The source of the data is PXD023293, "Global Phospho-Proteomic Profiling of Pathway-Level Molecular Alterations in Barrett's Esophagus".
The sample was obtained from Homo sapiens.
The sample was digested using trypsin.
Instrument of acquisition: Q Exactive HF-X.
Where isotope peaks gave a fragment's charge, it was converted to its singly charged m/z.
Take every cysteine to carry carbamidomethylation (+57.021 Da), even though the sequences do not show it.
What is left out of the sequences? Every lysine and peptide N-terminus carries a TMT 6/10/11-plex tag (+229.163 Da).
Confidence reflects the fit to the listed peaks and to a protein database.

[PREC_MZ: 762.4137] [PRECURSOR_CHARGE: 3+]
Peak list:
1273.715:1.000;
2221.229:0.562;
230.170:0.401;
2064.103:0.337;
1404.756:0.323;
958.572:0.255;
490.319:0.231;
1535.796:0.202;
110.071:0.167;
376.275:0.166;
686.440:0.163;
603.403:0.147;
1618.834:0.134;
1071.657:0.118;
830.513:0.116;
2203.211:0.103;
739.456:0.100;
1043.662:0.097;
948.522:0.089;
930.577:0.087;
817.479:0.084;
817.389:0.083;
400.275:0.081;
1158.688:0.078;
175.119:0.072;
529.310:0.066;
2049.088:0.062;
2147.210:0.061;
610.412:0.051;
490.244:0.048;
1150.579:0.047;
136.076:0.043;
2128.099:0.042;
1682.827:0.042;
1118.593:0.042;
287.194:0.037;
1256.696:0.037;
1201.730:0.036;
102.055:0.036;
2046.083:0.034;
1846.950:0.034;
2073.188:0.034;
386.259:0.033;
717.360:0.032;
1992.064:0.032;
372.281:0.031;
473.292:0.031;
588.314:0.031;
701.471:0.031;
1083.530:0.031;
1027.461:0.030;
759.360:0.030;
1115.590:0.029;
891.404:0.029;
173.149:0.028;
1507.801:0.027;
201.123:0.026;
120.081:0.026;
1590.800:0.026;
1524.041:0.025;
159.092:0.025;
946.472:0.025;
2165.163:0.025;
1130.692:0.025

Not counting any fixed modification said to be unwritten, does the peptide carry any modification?
Yes, record oxidation on M10.

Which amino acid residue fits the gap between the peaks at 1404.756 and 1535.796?
The gap equals 131.040 and corresponds to methionine (M), which has a residue mass of 131.040.

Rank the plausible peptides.
NKEQLSDMMM(ox)INK
Match confidence: strong
Other possibilities: NKEQLSDMM(ox)MINK (very weak)
These differ only in where the modification sits.

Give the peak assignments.
102.055	Imm-E
201.123	internal LS
230.170	intact tag
376.275	y1
473.292	y2-NH3
490.319	y2
603.403	y3
686.440	y4-CH4SO
701.471	b2
817.479	y5-CH4SO
830.513	b3
930.577	a4
946.472	b12-H2O++
948.522	y6-CH4SO
958.572	b4
1043.662	a5
1071.657	b5
1130.692	a6
1150.579	y8-CH4SO
1158.688	b6
1256.696	b7-NH3
1273.715	b7
1404.756	b8
1507.801	a9
1535.796	b9
1618.834	b10-CH4SO
1682.827	b10

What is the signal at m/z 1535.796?
m/z 1535.796 represents b9, namely the first 9 residues (NKEQLSDMM), charge 1+.

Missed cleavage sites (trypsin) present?
1 found, after K2.

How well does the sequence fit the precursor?
-0.2 ppm, based on a calculated m/z of 762.4139.

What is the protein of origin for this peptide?
Ras GTPase-activating-like protein IQGAP1 (IQGAP1, P46940), residues 941 to 953.